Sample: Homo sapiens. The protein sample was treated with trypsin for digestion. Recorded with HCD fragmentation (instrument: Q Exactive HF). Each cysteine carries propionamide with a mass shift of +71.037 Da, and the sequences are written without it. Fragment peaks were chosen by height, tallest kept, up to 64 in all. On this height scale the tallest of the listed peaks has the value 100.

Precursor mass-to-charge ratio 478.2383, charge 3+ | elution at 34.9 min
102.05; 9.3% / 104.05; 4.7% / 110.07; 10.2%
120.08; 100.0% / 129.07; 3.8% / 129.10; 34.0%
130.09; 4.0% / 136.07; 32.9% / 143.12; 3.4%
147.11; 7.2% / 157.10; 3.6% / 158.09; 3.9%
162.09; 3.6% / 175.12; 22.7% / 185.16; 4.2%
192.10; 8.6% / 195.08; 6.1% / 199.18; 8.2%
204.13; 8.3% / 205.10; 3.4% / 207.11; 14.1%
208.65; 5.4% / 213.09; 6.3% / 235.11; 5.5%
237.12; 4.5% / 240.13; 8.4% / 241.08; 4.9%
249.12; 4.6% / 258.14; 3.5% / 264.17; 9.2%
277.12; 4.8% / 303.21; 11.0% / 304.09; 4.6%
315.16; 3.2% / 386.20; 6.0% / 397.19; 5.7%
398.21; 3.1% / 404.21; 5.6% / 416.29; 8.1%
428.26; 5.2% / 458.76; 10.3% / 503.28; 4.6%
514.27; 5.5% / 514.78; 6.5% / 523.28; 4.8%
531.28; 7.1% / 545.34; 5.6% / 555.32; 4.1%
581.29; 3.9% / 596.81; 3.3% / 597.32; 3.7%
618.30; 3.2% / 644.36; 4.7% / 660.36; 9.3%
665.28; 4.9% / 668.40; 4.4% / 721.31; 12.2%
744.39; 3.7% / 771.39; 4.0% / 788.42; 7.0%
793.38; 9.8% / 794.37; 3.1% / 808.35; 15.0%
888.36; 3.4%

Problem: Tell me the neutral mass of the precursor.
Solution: 1431.693 Da, obtained as 3 × (m/z − 1.00728).

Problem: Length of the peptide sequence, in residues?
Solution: Length: 11 residues.

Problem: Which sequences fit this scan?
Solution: (-17.03)-QEFEKQDELKR, 99%

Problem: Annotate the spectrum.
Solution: {"y1": 175.12, "y2": 303.21, "y3": 416.29, "y3++": 208.65, "y5": 660.36, "y6": 788.42, "y7++": 458.76, "y8++": 523.28, "y9++": 596.81, "y9+++": 398.21, "b2": 241.08, "b7": 888.36, "y1-NH3": 158.09, "y4-H2O++": 264.17, "y6-NH3": 771.39, "y6-NH3++": 386.20, "y8-H2O++": 514.27, "a2": 213.09, "internal-EK-H2O": 240.13, "internal-EF-CO": 249.12, "internal-EK": 258.14, "internal-EF": 277.12, "imm. E": 102.05, "imm. F": 120.08, "y8-H2O++ M+1": 514.78, "y9++ M+1": 597.32}